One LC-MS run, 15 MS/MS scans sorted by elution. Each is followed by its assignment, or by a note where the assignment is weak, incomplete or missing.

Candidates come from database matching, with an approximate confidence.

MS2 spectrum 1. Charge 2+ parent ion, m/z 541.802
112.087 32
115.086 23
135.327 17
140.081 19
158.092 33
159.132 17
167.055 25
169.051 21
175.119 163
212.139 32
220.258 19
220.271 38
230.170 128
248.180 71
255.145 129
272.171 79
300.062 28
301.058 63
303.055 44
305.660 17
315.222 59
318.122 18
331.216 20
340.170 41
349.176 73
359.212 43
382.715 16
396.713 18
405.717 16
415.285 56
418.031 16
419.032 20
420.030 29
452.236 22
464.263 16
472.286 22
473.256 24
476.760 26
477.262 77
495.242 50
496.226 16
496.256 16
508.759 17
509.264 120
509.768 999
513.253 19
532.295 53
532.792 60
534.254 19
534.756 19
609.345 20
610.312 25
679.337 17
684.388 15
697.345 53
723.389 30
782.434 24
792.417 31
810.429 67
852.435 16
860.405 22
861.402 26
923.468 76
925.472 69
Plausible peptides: {"[TMT6plex]-ENHSIPR isolated at M+1": "99%"}
Chemical formula: C43[13C]4H77N14[15N]O14 | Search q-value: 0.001 | Source protein: Ribonuclease R (rnr, A0ABX6N9Z5)
Assignments:
- y(1), 175.119
- y(2), 272.171
- y(4), 472.286
- y(5), 609.345
- y(6), 723.389
- b(1), 359.212
- b(2), 473.256
- b(3), 610.312
- b(4), 697.345
- b(4)++, 349.176
- b(5), 810.429
- b(5)++, 405.717
- y(1)-NH3, 158.092
- y(2)-NH3, 255.145
- b(4)-H2O, 679.337
- b(4)-H2O++, 340.170
- b(5)-H2O, 792.417
- b(5)-H2O++, 396.713
- a(1), 331.216
- a(5), 782.434
- p-H2O++, 532.295
- p-NH3++, 532.792
- R-NH3 immonium, 112.087
- cleaved tag, 230.170

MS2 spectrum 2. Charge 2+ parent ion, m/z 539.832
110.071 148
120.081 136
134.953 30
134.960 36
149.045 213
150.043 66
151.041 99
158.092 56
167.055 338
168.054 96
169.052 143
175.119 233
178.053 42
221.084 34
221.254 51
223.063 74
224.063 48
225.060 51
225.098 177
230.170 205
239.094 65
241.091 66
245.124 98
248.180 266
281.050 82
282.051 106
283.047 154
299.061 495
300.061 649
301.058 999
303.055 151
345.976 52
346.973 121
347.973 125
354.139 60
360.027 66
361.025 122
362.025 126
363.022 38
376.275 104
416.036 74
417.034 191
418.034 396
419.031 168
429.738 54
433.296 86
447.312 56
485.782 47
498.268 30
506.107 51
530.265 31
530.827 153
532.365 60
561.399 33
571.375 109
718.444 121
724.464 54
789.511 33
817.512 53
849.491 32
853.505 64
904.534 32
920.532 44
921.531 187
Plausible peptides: {"[TMT6plex]-KGGVFVSR": "35%", "K[TMT6plex]GGVFVSR": "35%"}
The fragments leave the site open.
Assignments under the best match:
- y(1), 175.119
- b(4), 571.375
- b(5), 718.444
- b(6), 817.512
- y(1)-NH3, 158.092
- y(2)-NH3, 245.124
- p-H2O++, 530.827
- F immonium, 120.081
- cleaved tag, 230.170

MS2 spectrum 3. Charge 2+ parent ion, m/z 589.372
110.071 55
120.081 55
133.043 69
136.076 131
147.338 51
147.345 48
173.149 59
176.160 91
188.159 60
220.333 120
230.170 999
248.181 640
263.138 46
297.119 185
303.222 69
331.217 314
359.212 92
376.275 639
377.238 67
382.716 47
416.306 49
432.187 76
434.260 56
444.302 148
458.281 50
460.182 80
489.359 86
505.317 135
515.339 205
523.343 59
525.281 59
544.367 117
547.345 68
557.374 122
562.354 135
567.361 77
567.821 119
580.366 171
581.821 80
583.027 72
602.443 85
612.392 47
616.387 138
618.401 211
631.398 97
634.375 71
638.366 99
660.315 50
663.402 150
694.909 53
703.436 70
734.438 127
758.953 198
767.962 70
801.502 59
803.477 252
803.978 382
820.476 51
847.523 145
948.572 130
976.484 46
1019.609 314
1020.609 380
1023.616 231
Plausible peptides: {"[TMT6plex]-FGLSPAK[TMT6plex]": "95%"}
Chemical formula: C50[13C]8H94N10[15N]2O13 | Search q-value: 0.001 | Source protein: Glycolate oxidase iron-sulfur subunit (DQK91_10495, A0A6P1ZFR7)
Assignments:
- y(1), 376.275
- y(3), 544.367
- y(4), 631.398
- y(6), 801.502
- b(1), 377.238
- b(2), 434.260
- b(3), 547.345
- b(4), 634.375
- p-H2O++, 580.366
- F immonium, 120.081
- cleaved tag, 230.170

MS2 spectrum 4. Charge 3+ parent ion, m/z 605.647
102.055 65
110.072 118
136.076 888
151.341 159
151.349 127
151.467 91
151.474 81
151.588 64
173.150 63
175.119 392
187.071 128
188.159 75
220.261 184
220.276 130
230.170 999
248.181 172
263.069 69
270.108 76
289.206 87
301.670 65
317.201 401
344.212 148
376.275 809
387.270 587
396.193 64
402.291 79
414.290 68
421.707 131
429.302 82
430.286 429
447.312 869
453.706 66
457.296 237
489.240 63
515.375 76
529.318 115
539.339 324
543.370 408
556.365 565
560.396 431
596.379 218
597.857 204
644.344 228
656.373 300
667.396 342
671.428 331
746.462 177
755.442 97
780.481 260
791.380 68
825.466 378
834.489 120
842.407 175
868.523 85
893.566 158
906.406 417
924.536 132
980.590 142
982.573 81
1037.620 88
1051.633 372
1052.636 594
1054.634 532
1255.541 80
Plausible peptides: {"[TMT6plex]-ALDDM[Oxidation]DYGELAK[TMT6plex]": "99%"}
Chemical formula: C73[13C]8H129N15[15N]2O27S | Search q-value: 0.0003 | Source protein: Bacterioferritin (DQK91_16975, A0A6P1ZEG7)
Assignments:
- y(1), 376.275
- y(2), 447.312
- y(3), 560.396
- y(5), 746.462
- b(2), 414.290
- b(3), 529.318
- b(4), 644.344
- b(5), 791.380
- b(6), 906.406
- b(9), 1255.541
- y(2)-H2O, 429.302
- y(2)-NH3, 430.286
- y(3)-NH3, 543.370
- y(4)-H2O, 671.428
- b(6)-CH4SO, 842.407
- E immonium, 102.055
- Y immonium, 136.076
- cleaved tag, 230.170

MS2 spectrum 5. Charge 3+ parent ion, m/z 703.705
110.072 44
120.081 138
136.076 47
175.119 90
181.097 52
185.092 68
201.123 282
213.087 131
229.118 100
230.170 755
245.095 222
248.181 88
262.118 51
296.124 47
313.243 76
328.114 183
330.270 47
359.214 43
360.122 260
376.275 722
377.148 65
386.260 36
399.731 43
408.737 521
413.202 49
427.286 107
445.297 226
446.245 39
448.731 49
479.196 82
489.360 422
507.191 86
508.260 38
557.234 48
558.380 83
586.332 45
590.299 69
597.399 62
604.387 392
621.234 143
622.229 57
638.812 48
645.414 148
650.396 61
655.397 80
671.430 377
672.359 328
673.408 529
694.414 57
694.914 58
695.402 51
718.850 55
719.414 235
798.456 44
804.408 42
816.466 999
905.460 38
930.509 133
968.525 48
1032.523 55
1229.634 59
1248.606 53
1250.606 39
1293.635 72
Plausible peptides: {"DLSK[TMT6plex]PM[Oxidation]DFNPDDIK[TMT6plex]": "98%"}
Chemical formula: C87[13C]8H151N19[15N]2O30S | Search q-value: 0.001 | Source protein: Periplasmic [NiFe] hydrogenase large subunit (DQK91_07035, A0A6P1ZIP9)
Assignments:
- y(1), 376.275
- y(2), 489.360
- y(3), 604.387
- y(4), 719.414
- y(5), 816.466
- y(5)++, 408.737
- y(6), 930.509
- y(10)++, 718.850
- b(2), 229.118
- b(4), 673.408
- b(7), 1032.523
- b(8)++, 590.299
- b(9), 1293.635
- y(5)-H2O, 798.456
- y(5)-H2O++, 399.731
- b(4)-H2O, 655.397
- b(7)-CH4SO, 968.525
- b(9)-CH4SO, 1229.634
- b(9)-NH3++, 638.812
- a(2), 201.123
- a(4), 645.414
- int. PD-CO, 185.092
- int. PD, 213.087
- int. PM[Oxidation], 245.095
- int. FN, 262.118
- int. PDD, 328.114
- int. PM[Oxidation]D, 360.122
- int. DFN, 377.148
- int. SK[TMT6plex]-H2O, 427.286
- int. SK[TMT6plex], 445.297
- int. PM[Oxidation]DF, 507.191
- int. LSK[TMT6plex], 558.380
- int. PM[Oxidation]DFN, 621.234
- F immonium, 120.081
- cleaved tag, 230.170

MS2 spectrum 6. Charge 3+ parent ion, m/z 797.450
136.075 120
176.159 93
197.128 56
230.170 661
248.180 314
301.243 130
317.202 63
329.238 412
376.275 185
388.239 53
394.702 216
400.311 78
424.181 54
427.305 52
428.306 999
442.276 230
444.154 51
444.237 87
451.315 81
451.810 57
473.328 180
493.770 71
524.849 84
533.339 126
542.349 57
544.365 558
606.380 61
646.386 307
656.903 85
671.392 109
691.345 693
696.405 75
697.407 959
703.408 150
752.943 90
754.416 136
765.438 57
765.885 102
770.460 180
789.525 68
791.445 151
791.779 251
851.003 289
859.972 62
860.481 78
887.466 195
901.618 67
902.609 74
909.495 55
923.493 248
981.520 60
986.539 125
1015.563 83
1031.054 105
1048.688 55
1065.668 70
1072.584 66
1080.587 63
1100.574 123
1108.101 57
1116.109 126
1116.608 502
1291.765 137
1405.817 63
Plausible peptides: {"[TMT6plex]-VVNEYNETYFK[TMT6plex]PAK[TMT6plex] isolated at M+1": "99%"}
Chemical formula: C103[13C]12H176N21[15N]3O30 | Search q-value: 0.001
Assignments:
- y(1), 376.275
- y(3), 544.365
- y(4), 901.618
- y(4)++, 451.315
- y(5), 1048.688
- y(5)++, 524.849
- y(6)++, 606.380
- y(7)++, 656.903
- y(10)++, 859.972
- y(12)++, 981.520
- y(13)++, 1031.054
- b(1), 329.238
- b(2), 428.306
- b(3), 542.349
- b(4), 671.392
- b(11)++, 923.493
- a(1), 301.243
- a(2), 400.311
- p-NH3+++, 791.445
- Y immonium, 136.075
- cleaved tag, 230.170
- p-NH3+++ 13C, 791.779
- y(10)++ 13C, 860.481

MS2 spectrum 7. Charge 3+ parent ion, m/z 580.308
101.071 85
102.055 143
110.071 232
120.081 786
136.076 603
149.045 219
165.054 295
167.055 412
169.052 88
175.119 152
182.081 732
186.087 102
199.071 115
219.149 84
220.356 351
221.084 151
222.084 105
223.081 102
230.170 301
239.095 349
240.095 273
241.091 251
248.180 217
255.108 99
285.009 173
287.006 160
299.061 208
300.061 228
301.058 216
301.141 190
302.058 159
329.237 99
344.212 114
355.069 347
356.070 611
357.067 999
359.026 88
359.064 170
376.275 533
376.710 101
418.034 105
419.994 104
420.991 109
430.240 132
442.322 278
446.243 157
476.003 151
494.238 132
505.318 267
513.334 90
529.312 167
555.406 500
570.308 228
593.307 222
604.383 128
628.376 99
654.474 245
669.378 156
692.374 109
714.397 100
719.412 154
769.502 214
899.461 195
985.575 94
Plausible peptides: {"[TMT6plex]-NPEVTEFVVAM[Oxidation]TR isolated at M+1": "90%"}
Chemical formula: C73[13C]4H125N18[15N]O24S | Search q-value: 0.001 | Source protein: Adenylosuccinate lyase (DQK91_02565, A0A6P1ZM09)
Assignments:
- y(1), 175.119
- y(4), 494.238
- y(5), 593.307
- y(6), 692.374
- b(1), 344.212
- b(3), 570.308
- b(4), 669.378
- b(6), 899.461
- y(4)-CH4SO, 430.240
- y(5)-CH4SO, 529.312
- y(6)-CH4SO, 628.376
- E immonium, 102.055
- F immonium, 120.081
- cleaved tag, 230.170

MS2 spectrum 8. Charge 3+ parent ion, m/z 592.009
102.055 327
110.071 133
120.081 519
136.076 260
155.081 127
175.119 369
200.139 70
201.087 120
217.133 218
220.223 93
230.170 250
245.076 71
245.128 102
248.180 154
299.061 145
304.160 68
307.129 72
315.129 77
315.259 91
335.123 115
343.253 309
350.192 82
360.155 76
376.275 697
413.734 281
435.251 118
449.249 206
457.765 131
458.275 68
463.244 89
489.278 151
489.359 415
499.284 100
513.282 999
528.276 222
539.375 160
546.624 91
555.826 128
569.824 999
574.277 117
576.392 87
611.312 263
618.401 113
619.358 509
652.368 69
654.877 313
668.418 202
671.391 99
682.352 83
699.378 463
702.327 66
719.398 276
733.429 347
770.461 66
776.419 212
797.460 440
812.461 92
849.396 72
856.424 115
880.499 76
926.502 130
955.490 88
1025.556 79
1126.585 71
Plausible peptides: {"[TMT6plex]-LDPGDEVIESIK[TMT6plex] isolated at M+1": "90%"}
Chemical formula: C73[13C]8H135N15[15N]2O26 | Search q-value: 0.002 | Source protein: DNA-binding protein (DQK91_06515, A0A6P1ZJR2)
Assignments:
- y(1), 376.275
- y(2), 489.359
- y(3), 576.392
- b(1), 343.253
- b(6), 856.424
- b(7), 955.490
- a(1), 315.259
- E immonium, 102.055
- cleaved tag, 230.170

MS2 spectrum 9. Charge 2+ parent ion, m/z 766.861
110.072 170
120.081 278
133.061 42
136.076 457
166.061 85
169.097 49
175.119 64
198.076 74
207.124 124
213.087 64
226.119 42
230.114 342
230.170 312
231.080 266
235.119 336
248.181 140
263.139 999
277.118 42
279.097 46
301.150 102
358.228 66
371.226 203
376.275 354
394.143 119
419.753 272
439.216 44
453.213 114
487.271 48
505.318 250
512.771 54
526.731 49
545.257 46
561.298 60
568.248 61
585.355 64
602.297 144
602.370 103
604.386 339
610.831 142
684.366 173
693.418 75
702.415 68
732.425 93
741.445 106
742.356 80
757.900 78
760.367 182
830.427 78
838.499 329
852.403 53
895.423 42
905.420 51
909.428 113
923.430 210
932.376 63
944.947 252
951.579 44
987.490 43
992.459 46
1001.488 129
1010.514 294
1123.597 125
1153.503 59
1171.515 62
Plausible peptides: {"[TMT6plex]-DAADGTYM[Oxidation]TVPF": "99%"}
Chemical formula: C65[13C]4H102N13[15N]O23S | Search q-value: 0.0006
Assignments:
- y(2), 263.139
- b(3), 487.271
- b(4), 602.297
- b(6), 760.367
- b(7), 923.430
- b(9), 1171.515
- b(6)-H2O, 742.356
- b(7)-H2O, 905.420
- b(9)-H2O, 1153.503
- F immonium, 120.081
- Y immonium, 136.076
- cleaved tag, 230.170

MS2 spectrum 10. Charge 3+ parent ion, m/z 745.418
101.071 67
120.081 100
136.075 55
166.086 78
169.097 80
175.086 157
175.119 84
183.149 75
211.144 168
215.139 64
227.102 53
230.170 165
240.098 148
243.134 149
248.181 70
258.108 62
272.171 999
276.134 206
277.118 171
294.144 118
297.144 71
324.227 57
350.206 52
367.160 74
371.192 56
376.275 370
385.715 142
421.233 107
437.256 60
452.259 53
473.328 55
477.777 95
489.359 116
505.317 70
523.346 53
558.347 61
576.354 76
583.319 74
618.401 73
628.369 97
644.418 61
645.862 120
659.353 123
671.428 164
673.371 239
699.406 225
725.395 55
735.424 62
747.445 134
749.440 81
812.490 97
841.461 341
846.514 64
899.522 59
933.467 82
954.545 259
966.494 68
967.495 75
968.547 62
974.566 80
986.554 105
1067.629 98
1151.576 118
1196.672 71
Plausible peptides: {"[TMT6plex]-GAVTLW[Oxidation]TSAQGAVEELK[TMT6plex]": "40%"}
Assignments:
- y(1), 376.275
- y(2), 489.359
- y(3), 618.401
- y(4), 747.445
- y(5), 846.514
- b(4), 558.347
- b(5), 671.428
- Q immonium, 101.071
- cleaved tag, 230.170

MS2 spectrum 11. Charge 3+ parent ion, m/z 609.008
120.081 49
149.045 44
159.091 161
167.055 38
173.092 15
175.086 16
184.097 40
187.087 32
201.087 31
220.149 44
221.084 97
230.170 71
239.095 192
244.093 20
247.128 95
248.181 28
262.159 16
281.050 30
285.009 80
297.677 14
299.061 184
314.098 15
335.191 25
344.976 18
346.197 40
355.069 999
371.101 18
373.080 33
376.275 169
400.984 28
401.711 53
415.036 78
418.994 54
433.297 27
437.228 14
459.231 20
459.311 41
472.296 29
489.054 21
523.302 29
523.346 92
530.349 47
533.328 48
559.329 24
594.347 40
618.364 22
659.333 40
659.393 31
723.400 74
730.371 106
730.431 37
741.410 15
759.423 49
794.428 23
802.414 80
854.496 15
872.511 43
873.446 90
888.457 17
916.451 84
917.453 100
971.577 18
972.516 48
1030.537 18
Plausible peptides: {"[TMT6plex]-EISNEDLTMALK[TMT6plex] isolated at M+3": "80%"}
Assignments:
- y(1), 376.275
- b(2), 472.296
- b(3), 559.329
- b(5), 802.414
- y(11)-H2O++, 723.400
- cleaved tag, 230.170

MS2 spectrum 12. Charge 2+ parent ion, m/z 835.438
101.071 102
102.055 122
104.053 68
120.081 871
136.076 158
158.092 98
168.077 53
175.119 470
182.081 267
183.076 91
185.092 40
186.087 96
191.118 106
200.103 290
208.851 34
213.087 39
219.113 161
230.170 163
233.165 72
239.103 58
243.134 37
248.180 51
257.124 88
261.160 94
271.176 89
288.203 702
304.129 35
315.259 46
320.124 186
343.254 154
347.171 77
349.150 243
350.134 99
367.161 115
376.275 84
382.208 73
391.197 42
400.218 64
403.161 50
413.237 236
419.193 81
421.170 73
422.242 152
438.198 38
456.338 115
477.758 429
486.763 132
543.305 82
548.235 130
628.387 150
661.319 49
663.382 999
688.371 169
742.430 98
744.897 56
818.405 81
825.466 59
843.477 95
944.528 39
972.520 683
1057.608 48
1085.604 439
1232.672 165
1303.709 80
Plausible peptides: {"[TMT6plex]-IIGDNTELFAQGY": "99%"}
Chemical formula: C73[13C]4H117N16[15N]O24 | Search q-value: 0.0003 | Source protein: Pyruvate:ferredoxin oxidoreductase (nifJ, A0ABX6NC80)
Assignments:
- y(1), 182.081
- y(2), 239.103
- y(3), 367.161
- y(4), 438.198
- b(1), 343.254
- b(2), 456.338
- b(4), 628.387
- b(5), 742.430
- b(6), 843.477
- b(7), 972.520
- b(8), 1085.604
- b(9), 1232.672
- b(10), 1303.709
- y(3)-H2O, 349.150
- y(3)-NH3, 350.134
- y(4)-NH3, 421.170
- b(6)-H2O, 825.466
- a(1), 315.259
- a(7), 944.528
- a(8), 1057.608
- int. AQG, 257.124
- int. FAQ, 347.171
- Q immonium, 101.071
- E immonium, 102.055
- F immonium, 120.081
- Y immonium, 136.076
- cleaved tag, 230.170

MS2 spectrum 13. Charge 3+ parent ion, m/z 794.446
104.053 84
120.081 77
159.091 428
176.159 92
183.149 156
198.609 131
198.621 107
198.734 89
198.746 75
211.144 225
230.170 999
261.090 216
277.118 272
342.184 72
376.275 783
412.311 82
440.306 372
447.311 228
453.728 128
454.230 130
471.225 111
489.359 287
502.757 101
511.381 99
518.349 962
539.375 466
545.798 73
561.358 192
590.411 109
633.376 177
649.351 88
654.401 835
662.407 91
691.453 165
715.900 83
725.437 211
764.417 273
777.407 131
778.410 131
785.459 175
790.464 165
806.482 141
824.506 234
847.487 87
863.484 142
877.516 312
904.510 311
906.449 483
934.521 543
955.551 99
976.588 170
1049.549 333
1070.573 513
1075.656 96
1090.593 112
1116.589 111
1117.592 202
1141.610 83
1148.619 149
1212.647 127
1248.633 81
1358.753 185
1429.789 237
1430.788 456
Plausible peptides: {"[TMT6plex]-FAITQGGWN[Deamidated]TVVADTTLK[TMT6plex]": "60%", "[TMT6plex]-FAITQGGWNTVVADTTLK[TMT6plex] isolated at M+1": "30%"}
Either deamidation, or the instrument picked a heavier isotope.
Assignments under the best match:
- y(1), 376.275
- y(2), 489.359
- y(3), 590.411
- y(4), 691.453
- y(5), 806.482
- y(6), 877.516
- y(7), 976.588
- y(8), 1075.656
- b(3), 561.358
- b(4), 662.407
- b(5), 790.464
- b(6), 847.487
- b(7), 904.510
- b(8), 1090.593
- F immonium, 120.081
- W immonium, 159.091
- cleaved tag, 230.170

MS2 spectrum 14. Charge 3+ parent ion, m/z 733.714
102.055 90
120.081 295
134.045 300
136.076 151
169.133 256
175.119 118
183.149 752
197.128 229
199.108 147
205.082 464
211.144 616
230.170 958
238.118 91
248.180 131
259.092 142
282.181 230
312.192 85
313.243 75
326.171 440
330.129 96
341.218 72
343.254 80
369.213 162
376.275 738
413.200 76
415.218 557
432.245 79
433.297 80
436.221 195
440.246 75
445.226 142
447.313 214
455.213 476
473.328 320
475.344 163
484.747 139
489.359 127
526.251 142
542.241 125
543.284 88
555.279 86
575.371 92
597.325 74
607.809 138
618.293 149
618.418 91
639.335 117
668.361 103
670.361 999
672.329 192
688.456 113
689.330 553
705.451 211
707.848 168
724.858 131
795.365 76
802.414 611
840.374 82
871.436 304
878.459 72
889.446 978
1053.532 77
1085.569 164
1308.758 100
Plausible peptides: {"[TMT6plex]-DESGALSPVEEALVGTPIAD": "90%"}
Chemical formula: C92[13C]4H156N21[15N]O36 | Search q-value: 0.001 | Source protein: Periplasmic [NiFe] hydrogenase large subunit (DQK91_07035, A0A6P1ZIP9)
Assignments:
- y(1), 134.045
- y(2), 205.082
- y(4), 415.218
- b(4), 618.293
- b(5), 689.330
- b(6), 802.414
- b(7), 889.446
- b(9), 1085.569
- y(6)-H2O, 555.279
- b(7)-H2O, 871.436
- int. PIA, 282.181
- int. TPI, 312.192
- int. PVE, 326.171
- int. EEA, 330.129
- int. ALVG, 341.218
- int. ALSP, 369.213
- int. SPVE, 413.200
- int. PVEE, 455.213
- int. PVEEA, 526.251
- int. PVEEAL, 639.335
- E immonium, 102.055
- cleaved tag, 230.170

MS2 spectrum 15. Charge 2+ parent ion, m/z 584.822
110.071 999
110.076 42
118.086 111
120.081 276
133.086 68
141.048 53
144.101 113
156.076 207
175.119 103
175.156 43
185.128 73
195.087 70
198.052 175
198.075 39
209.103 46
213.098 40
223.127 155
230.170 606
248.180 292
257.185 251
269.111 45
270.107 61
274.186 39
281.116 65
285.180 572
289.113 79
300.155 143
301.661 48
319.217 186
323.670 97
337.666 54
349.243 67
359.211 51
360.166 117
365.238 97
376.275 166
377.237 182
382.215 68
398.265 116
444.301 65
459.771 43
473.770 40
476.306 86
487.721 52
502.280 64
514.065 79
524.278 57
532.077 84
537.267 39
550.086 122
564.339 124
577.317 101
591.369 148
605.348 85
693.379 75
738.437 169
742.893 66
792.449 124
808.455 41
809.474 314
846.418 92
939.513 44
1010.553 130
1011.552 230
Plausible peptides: {"[TMT6plex]-TLFFAHGF": "65%"}
Assignments:
- y(3), 360.166
- b(2), 444.301
- b(3), 591.369
- b(4), 738.437
- b(5), 809.474
- b(6)++, 473.770
- b(7)++, 502.280
- H immonium, 110.071
- F immonium, 120.081
- cleaved tag, 230.170

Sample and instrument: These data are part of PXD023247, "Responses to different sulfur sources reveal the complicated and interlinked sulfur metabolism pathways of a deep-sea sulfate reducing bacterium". Organism(s): Oceanidesulfovibrio marinus. Recorded for this sample: run type: fraction series; strain: CS1; material: cells. Protease: trypsin. MS/MS on Q Exactive Plus, fragmentation by HCD.